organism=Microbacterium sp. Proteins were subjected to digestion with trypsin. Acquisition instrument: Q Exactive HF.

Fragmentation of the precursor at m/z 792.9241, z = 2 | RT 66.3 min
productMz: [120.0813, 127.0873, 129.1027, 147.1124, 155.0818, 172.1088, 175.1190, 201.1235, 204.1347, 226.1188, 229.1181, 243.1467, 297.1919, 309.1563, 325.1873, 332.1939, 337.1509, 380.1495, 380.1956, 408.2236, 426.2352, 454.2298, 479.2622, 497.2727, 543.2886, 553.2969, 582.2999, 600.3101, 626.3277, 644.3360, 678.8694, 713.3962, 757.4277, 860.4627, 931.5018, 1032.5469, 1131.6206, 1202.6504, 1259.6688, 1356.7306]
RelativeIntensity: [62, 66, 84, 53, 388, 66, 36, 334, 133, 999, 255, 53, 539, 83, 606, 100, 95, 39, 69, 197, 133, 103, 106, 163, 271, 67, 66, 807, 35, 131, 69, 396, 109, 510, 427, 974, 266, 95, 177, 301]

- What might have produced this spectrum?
  VEPGAVTAFLGPNGAGK - almost certain, 99%

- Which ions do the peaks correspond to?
  226.1188 → int. PGA
1032.5469 → y11
600.3101 → y7
325.1873 → int. PGAV
860.4627 → y9
931.5018 → y10
713.3962 → y8
155.0818 → int. PG
201.1235 → a2
1356.7306 → y15
543.2886 → y6
1131.6206 → y12
229.1181 → b2
1259.6688 → y14
497.2727 → int. PGAVTA
426.2352 → a5
204.1347 → y2
454.2298 → b5
332.1939 → y4
1202.6504 → y13
129.1027 → y1-H2O
678.8694 → y15++
553.2969 → b6
127.0873 → int. PG-CO
120.0813 → immonium F
147.1124 → y1

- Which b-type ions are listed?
  b2, b5 and b6.

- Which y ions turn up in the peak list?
  y1, y2, y4, y6, y7, y8, y9, y10, y11, y12, y13, y14 and y15.